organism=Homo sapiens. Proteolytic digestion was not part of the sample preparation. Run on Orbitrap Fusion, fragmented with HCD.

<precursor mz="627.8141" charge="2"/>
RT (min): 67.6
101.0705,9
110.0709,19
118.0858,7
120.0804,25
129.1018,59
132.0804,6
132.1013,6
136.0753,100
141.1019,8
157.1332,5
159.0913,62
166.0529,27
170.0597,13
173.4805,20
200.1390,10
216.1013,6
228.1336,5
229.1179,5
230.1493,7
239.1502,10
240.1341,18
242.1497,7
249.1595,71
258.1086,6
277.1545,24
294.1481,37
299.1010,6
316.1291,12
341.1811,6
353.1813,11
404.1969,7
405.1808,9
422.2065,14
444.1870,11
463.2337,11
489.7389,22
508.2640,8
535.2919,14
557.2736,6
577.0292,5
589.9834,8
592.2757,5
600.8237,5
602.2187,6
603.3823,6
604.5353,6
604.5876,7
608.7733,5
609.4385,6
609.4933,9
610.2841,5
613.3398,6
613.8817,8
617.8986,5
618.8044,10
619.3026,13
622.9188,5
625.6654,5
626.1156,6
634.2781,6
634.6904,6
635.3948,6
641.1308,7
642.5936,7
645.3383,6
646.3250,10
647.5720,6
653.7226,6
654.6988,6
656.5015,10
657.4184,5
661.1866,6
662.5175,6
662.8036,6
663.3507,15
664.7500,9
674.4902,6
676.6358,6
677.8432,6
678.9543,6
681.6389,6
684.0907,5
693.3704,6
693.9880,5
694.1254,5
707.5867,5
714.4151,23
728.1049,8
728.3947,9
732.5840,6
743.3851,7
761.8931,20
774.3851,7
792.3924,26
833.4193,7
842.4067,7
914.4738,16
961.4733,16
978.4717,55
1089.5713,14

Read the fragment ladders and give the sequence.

With a charge of 2+, the precursor at m/z 627.8141 amounts to 1253.614 Da as a neutral molecule.

y ladder, read from the C-terminal end, beginning with water plus a proton (19.018):
y1 166.0529: +147.0351 = M(+15.99)
y2 294.1481: +128.0952 = K
y3 422.2065: +128.0584 = Q
y4 535.2919: +113.0854 = L/I
y5 663.3507: +128.0588 = Q
y6 792.3924: +129.0417 = E
y7 978.4717: +186.0793 = W
Spacing between the final y ion and MH+: 276.15 = possibly L/I + Y (order not shown)

From a start of one proton (1.007), the b ions read from the N-terminal end:
b2 277.1545: +276.1472 = possibly L/I + Y (order not shown)
b3 463.2337: +186.0792 = W
b4 592.2757: +129.0420 = E
b6 833.4193: +241.1436 = possibly L/I + Q (order not shown)
b7 961.4733: +128.0540 = Q
b8 1089.5713: +128.0980 = K
Last b -> MH+ - H2O (whole peptide): 147.04 = M(+15.99)

Result: {276.1472}WEQLQKM(ox), incomplete where a mass is shown. Any L could be I.

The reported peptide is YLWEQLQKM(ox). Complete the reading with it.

YL accounts for the 276.1472 gap (calc. 276.147).
Total: 1253.611 Da calculated, 1253.614 Da from the precursor.

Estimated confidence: 99%
Peaks accounted for:
- imm. Y, 136.0753
- a2, 249.1595
- imm. W, 159.0913
- y7, 978.4717
- y2, 294.1481
- y1, 166.0529
- y6, 792.3924
- b2, 277.1545
- y7^2, 489.7389
- y7-64, 914.4738
- b7, 961.4733
- y5, 663.3507
- y3, 422.2065
- b8, 1089.5713
- y4, 535.2919
- precursor-17^2, 619.3026
- internal WE, 316.1291
- b3, 463.2337
- internal WEQ, 444.1870
- precursor-18^2, 618.8044
- y5-17, 646.3250
- y6-64, 728.3947
- imm. Q, 101.0705
- y3-17, 405.1808
- y6-18, 774.3851
- internal QL, 242.1497
- y3-18, 404.1969
- b6, 833.4193
- y2-64, 230.1493
- internal LWEQ, 557.2736
- internal EQ, 258.1086
- b4, 592.2757